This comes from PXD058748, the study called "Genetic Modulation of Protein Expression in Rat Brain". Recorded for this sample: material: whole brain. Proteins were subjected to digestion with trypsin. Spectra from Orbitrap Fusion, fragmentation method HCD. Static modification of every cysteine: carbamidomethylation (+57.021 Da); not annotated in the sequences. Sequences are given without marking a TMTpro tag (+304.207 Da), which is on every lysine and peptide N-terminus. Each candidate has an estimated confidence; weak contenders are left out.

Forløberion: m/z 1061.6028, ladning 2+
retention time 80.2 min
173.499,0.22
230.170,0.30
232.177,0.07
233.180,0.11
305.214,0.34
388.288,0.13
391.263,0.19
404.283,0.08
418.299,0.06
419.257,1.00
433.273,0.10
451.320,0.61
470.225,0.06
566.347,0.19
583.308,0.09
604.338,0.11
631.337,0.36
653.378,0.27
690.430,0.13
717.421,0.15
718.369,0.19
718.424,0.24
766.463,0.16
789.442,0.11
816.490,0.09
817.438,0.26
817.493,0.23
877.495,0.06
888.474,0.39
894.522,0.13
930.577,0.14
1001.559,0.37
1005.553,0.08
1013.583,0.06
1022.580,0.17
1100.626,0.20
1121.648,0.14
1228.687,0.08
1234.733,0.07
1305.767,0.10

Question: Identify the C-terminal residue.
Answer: That is lysine (K).

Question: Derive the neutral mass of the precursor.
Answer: Subtract 1.00728 from the m/z and multiply the result by 2: 2121.191 Da.

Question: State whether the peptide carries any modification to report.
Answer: Modifications to report: none.

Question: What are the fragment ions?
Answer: tag ion (305.214), a1 (391.263), b1 (419.257), y1 (451.320), int. PDSVA (470.225), y2 (566.347), int. PDSVAL (583.308), b3 (631.337), y3 (653.378), b4 (718.369), y4 (766.463), a5 (789.442), b5 (817.438), y5-NH3 (877.495), b6 (888.474), y5 (894.522), b7 (1001.559), y6-NH3 (1005.553), y6 (1022.580), b8 (1100.626), y7 (1121.648), b9 (1228.687), y8 (1234.733), y9 (1305.767)

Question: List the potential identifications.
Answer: NPDSVALVQQLSDK
Posterior probability: 0.99

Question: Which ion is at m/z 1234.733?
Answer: m/z 1234.733 is due to y8, that is, the last 8 residues (LVQQLSDK), charge 1+.

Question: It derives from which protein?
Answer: Sterile alpha motif domain containing 9 (Samd9, A0A0G2JVW6), residues 853 to 866.